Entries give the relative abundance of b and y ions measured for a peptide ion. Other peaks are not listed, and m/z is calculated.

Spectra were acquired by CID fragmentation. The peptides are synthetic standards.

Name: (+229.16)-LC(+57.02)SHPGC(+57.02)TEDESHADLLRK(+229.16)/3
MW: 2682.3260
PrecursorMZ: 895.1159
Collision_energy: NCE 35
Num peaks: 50
323.234 1 y3++
343.254 5 b1+
376.276 19 y1+
379.776 36 y4++
412.718 2 b5++
472.808 6 y6++
503.285 8 b2+
521.244 2 b7++
532.377 8 y2+
541.338 8 y7++
571.768 5 b8++
584.854 42 y8++
590.317 11 b3+
636.289 1 b9++
645.461 4 y3+
649.375 44 y9++
693.803 8 b10++
706.888 15 y10++
727.376 51 b4+
758.545 25 y4+
771.410 4 y11++
801.840 4 b12++
821.934 8 y12++
824.429 5 b5+
870.369 8 b13++
873.572 71 y5+
881.450 12 b6+
901.949 2 y13++
930.460 9 y14++
944.609 5 y6+
963.401 14 b15++
978.986 100 y15++
1019.943 4 b16++
1041.481 1 b7+
1047.515 10 y16++
1076.485 7 b17++
1081.668 4 y7+
1091.031 12 y17++
1142.528 7 b8+
1154.536 7 b18++
1168.700 7 y8+
1171.047 19 y18++
1271.571 6 b9+
1297.743 7 y9+
1386.598 22 b10+
1412.770 3 y10+
1515.641 10 b11+
1541.812 2 y11+
1642.860 1 y12+
1925.796 7 b15+

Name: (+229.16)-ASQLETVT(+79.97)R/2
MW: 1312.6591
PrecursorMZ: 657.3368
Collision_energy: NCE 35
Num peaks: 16
301.207 13 b1+
356.133 4 y2+
388.239 5 b2+
455.201 3 y3+
463.721 14 y7++
507.237 1 y8++
516.298 14 b3+
556.249 29 y4+
629.382 33 b4+
685.292 1 y5+
758.425 100 b5+
798.376 6 y6+
859.472 15 b6+
958.541 33 b7+
1013.466 6 y8+
1139.555 2 b8+

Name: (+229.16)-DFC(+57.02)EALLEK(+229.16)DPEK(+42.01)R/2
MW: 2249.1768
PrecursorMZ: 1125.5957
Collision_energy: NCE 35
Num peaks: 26
345.197 15 b1+
492.266 2 b2+
571.320 100 y4+
652.296 3 b3+
686.347 2 y5+
735.430 2 y10++
781.339 9 b4+
782.926 2 b9++
840.439 12 b10++
852.376 9 b5+
879.966 1 y12++
953.487 35 b12++
965.460 12 b6+
1038.540 6 b13++
1043.605 10 y6+
1078.544 8 b7+
1172.647 6 y7+
1207.587 9 b8+
1285.731 6 y8+
1398.815 3 y9+
1469.853 5 y10+
1564.844 4 b9+
1598.895 1 y11+
1679.871 72 b10+
1758.926 1 y12+
1905.994 4 y13+

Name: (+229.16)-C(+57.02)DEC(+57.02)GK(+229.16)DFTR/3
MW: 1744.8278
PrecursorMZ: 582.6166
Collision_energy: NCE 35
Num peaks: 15
175.119 3 y1+
390.201 3 b1+
423.235 36 y3+
476.774 3 y6++
505.228 33 b2+
538.262 3 y4+
556.790 17 y7++
604.794 7 b6++
621.311 46 y8++
634.270 9 b3+
662.307 100 b7++
678.824 5 y9++
735.841 14 b8++
786.365 17 b9++
794.301 37 b4+

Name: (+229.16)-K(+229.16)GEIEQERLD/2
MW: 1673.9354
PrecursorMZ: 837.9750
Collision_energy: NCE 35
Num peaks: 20
403.230 9 y3+
508.313 7 b5++
516.254 1 y8++
532.273 3 y4+
572.342 9 b6++
587.428 15 b1+
636.864 21 b7++
644.450 6 b2+
660.331 17 y5+
714.914 100 b8++
771.456 40 b9++
773.492 25 b3+
789.374 4 y6+
886.576 8 b4+
902.458 17 y7+
1015.619 31 b5+
1031.500 2 y8+
1088.522 19 y9+
1143.677 7 b6+
1272.720 17 b7+